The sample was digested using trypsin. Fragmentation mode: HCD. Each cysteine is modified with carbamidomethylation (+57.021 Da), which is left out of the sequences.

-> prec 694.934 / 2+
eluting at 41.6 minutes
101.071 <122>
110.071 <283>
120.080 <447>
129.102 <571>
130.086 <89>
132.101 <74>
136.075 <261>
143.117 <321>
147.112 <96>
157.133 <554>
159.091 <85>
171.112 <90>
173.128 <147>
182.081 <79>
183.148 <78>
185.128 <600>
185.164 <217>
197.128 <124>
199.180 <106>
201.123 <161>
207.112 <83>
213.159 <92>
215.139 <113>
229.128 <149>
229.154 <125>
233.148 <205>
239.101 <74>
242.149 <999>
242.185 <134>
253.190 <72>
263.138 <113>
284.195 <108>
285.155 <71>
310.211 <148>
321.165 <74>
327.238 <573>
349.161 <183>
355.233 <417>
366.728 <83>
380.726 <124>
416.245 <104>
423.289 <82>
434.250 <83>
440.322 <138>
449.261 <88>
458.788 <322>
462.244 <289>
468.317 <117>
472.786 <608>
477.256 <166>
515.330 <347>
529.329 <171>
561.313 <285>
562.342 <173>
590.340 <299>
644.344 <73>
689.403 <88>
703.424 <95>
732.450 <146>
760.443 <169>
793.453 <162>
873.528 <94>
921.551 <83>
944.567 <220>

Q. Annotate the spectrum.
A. 110.071 [immonium H], 132.101 [y1], 157.133 [a2], 185.128 [b2], 215.139 [y2-H2O], 233.148 [y2], 242.149 [b3], 284.195 [internal GLL], 327.238 [a4], 349.161 [internal PGGH], 355.233 [b4], 440.322 [a5], 462.244 [internal PGGHL], 468.317 [b5], 472.786 [b10 2+], 529.329 [b11 2+], 561.313 [internal PGGHLV], 793.453 [y8], 921.551 [y9], 944.567 [b10]

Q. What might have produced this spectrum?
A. LAGLLKPGGHLVTL - 0.99